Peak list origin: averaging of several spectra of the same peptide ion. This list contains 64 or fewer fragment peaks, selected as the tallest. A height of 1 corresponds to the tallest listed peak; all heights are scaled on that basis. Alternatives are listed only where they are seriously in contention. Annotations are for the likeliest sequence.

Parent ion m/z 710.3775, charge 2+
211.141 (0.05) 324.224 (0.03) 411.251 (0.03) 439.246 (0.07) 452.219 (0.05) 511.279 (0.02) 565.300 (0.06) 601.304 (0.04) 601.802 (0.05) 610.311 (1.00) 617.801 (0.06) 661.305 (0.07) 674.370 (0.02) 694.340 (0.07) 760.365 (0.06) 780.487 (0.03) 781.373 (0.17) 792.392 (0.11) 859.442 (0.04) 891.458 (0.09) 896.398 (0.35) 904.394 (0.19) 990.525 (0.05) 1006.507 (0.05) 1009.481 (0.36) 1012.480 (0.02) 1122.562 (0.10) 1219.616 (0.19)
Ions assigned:
ion	m/z
int PL	211.141
int PLI	324.224
b4	411.251
int PLID	439.246
y3	452.219
y4	565.300
y10-H2O^2	601.304
y10-NH3^2	601.802
y10^2	610.311
y5	694.340
y6	781.373
y7	896.398
y8	1009.481
y9	1122.562
y10	1219.616
Top candidate: TVPLIDSELYNR (very strong, 99%)
PTMs: none | Molecular formula: C63H102N16O21 | Cleavages seen: 8 of 11 | Residues the ladder does not order: T1-V2, Y10-R12

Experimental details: Material from Zea mays was analysed. The peptide ions were fragmented by CID.